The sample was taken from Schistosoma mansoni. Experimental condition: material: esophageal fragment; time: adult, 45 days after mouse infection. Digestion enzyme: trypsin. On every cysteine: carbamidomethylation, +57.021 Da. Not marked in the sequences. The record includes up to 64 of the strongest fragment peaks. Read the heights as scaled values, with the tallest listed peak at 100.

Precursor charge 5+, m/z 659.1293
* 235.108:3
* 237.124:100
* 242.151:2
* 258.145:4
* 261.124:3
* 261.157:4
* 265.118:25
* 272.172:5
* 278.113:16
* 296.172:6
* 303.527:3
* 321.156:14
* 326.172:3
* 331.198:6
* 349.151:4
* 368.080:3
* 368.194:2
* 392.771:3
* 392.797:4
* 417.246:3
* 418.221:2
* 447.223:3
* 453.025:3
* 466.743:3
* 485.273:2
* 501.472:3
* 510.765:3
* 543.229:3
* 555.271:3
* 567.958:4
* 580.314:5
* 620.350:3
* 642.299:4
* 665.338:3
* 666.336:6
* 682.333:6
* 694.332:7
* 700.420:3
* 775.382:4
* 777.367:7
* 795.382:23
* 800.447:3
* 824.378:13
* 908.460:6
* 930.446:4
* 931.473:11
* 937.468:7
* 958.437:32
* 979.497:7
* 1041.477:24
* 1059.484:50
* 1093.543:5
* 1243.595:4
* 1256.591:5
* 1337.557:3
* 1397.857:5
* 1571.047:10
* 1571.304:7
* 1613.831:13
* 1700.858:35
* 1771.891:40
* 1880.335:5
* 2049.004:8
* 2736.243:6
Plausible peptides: {"TYFNRFETLAGGYASGFNHVKPNEYRPR": "highly likely, 90%"}
Chemical formula: C150H215N43O42 | Calculated mass: 3290.6010 Da | Precursor error: +2.8 ppm | Bond coverage: 11 of 27 | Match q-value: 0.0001 | Taxon: Schistosoma mansoni | Order not shown by the fragments: T1-Y2, F3-R5, F6-E7, L9-A10, G11-Y13, G16-K21, P22-E24, Y25-R26, P27-R28
Annotated peaks:
* 235.108:3 int(YA)
* 237.124:100 a(2)
* 242.151:2 int(LAG)
* 258.145:4 n/a
* 261.124:3 n/a
* 261.157:4 n/a
* 265.118:25 b(2)
* 272.172:5 y(2)
* 278.113:16 int(GGY)
* 296.172:6 y(4)²⁺
* 303.527:3 n/a
* 321.156:14 n/a
* 326.172:3 n/a
* 331.198:6 n/a
* 349.151:4 int(AGGY)
* 368.080:3 n/a
* 368.194:2 n/a
* 392.771:3 n/a
* 392.797:4 n/a
* 417.246:3 n/a
* 418.221:2 int(FNR)
* 447.223:3 n/a
* 453.025:3 n/a
* 466.743:3 n/a
* 485.273:2 n/a
* 501.472:3 n/a
* 510.765:3 n/a
* 543.229:3 n/a
* 555.271:3 n/a
* 567.958:4 n/a
* 580.314:5 n/a
* 620.350:3 n/a
* 642.299:4 b(11)-NH3²⁺
* 665.338:3 n/a
* 666.336:6 n/a
* 682.333:6 b(5)
* 694.332:7 n/a
* 700.420:3 n/a
* 775.382:4 n/a
* 777.367:7 n/a
* 795.382:23 n/a
* 800.447:3 n/a
* 824.378:13 n/a
* 908.460:6 n/a
* 930.446:4 a(7)
* 931.473:11 y(7)
* 937.468:7 n/a
* 958.437:32 b(7)
* 979.497:7 n/a
* 1041.477:24 b(8)-H2O
* 1059.484:50 b(8)
* 1093.543:5 n/a
* 1243.595:4 b(10)
* 1256.591:5 n/a
* 1337.557:3 n/a
* 1397.857:5 n/a
* 1571.047:10 n/a
* 1571.304:7 n/a
* 1613.831:13 y(13)
* 1700.858:35 y(14)
* 1771.891:40 y(15)
* 1880.335:5 n/a
* 2049.004:8 y(18)
* 2736.243:6 n/a